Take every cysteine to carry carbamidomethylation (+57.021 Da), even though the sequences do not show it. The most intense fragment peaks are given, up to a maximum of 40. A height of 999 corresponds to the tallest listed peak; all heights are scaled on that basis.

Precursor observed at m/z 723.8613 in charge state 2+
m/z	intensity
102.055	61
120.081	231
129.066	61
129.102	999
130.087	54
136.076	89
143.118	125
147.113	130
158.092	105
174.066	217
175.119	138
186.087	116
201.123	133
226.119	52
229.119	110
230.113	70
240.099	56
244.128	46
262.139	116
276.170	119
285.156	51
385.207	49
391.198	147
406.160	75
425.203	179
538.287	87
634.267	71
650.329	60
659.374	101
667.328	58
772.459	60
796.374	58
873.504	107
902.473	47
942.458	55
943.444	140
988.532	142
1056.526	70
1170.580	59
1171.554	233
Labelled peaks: 129.102 (y1-H2O); 1171.554 (y9); 120.081 (imm. F); 425.203 (y3); 391.198 (b3); 943.444 (y7); 147.113 (y1); 276.170 (b2); 262.139 (y2); 136.076 (imm. Y); 538.287 (y4); 406.160 (int FQ[+0.9840]E); 1056.526 (y8); 102.055 (imm. E); 650.329 (y10++); 667.328 (y5); 796.374 (y6); 130.087 (y1-NH3); 244.128 (y2-H2O)
Ranked matches:
  FKDIFQ[+0.9840]EIYDK: 99%
PTMs: deamidation on Q6
Calculated monoisotopic mass: 1445.7078 Da
Precursor error: +0.1 ppm
Organism: Homo sapiens

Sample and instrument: The sample is from Homo sapiens. Sample conditions: material: liver tissue; method: LC-MS/MS, Q Exactive HF. Peptides were generated by digestion with trypsin. Acquired with HCD fragmentation.